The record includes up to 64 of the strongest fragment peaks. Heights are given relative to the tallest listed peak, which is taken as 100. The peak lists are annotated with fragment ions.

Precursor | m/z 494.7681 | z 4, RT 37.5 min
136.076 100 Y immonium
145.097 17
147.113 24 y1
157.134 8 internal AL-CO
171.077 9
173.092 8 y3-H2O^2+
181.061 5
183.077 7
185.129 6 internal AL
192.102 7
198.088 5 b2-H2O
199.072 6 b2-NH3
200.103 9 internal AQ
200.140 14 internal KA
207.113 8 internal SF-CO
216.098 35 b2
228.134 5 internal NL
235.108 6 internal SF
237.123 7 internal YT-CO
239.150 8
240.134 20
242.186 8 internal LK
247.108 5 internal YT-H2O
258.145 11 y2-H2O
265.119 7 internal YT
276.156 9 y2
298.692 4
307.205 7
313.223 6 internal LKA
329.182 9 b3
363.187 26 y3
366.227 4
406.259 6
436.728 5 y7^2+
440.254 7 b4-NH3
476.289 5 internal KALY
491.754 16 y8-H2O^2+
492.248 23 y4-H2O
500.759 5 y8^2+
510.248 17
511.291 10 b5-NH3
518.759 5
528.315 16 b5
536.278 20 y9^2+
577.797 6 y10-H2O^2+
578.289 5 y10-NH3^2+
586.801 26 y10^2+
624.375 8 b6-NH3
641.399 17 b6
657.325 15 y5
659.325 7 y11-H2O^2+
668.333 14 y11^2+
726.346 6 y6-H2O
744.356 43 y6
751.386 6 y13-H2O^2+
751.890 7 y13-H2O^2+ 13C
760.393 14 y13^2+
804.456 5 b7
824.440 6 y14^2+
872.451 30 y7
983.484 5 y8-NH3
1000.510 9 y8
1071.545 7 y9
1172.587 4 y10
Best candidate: TNLKALYTAQKSFFSEK
P(correct): 99%
Modifications: none
Molecular formula: C91H142N22O27
Calculated mass: 1975.0415 Da
Precursor error: +0.9 ppm
Explained intensity: 85%
Bonds covered: 14 of 16
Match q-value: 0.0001
Organism: Myxococcus xanthus
Precursor neutral mass: 1975.043 Da

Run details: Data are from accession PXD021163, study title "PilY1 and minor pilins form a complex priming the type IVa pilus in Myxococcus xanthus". The sample under study is from Myxococcus xanthus DK 1622. Experimental condition: strain: DK1622 derivative. Cleaved with trypsin. Spectrometer: Q Exactive.